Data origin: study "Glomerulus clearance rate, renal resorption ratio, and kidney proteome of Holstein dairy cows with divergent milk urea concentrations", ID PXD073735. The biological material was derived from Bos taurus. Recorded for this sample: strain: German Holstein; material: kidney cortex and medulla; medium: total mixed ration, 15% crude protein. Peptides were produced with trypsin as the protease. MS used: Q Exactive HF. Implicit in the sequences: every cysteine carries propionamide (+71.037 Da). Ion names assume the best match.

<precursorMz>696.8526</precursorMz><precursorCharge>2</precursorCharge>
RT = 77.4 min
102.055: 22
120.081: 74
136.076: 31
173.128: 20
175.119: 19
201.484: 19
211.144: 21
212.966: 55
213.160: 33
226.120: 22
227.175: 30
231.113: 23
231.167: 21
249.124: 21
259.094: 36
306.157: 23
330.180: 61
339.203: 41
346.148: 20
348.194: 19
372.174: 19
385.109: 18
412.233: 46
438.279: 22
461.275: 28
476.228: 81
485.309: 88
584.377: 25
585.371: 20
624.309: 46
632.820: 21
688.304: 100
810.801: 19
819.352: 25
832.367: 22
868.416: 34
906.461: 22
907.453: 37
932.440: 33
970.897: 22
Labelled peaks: 175.119 = y1 +R, 476.228 = y4 +GPM[+15.9949], 688.304 = y6 +PN[+0.9840], 819.352 = y7 +M, 932.440 = y8 +L, 249.124 = b2 +FT, 348.194 = b3 +V, 461.275 = b4 +L, 412.233 = y4-CH4SO, 624.309 = y6-CH4SO, 231.113 = b2-H2O, 330.180 = b3-H2O, 120.081 = imm F
Ranking:
  FTVLLMPN[+0.9840]GPM[+15.9949]R, high, 95%
  FTVLLMPN[+0.9840]GP[+15.9949]MR, very low, 5%
Elemental formula: C62H101N15O17S2; Calculated mass: 1391.6941 Da; Error: -2.5 ppm; Intensity explained: 43%; Backbone bonds with an ion: 7 of 11; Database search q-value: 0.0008; From protein: Proliferation-associated protein 2G4 (PA2G4, Q3ZBH5); Location: 321-332; Taxon: Bos taurus; Measured neutral mass: 1391.691 Da